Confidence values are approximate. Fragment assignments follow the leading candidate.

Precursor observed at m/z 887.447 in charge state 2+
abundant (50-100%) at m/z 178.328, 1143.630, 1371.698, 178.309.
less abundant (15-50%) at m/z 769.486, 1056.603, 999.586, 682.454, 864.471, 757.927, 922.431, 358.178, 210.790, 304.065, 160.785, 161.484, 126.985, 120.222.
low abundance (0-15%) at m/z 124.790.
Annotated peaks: [(682.454, "y6"), (769.486, "y7 +S"), (999.586, "y9 +TE"), (1056.603, "y10 +G"), (1143.630, "y11 +S"), (1371.698, "y12 +C(nem)")]
First choice: VATMC(nem)SGTESPILALR (90%)
Modifications: N-ethylmaleimide on C5; Calculated mass: 1772.8801 Da; Intensity explained: 44%; Cleavages seen: 6 of 15; Precursor neutral mass: 1772.879 Da; Order taken from the database: V1-M4, T8-E9, P11-R16

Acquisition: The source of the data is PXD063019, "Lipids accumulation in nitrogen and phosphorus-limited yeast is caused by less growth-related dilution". Species listed for the study: Yarrowia lipolytica and Rhodotorula toruloides. Sample conditions: strain: IFO0880; material: cells; method: label-free data-dependent acquisition, Orbitrap Fusion Lumos. The peptides result from digestion with trypsin. Spectra were acquired by HCD fragmentation.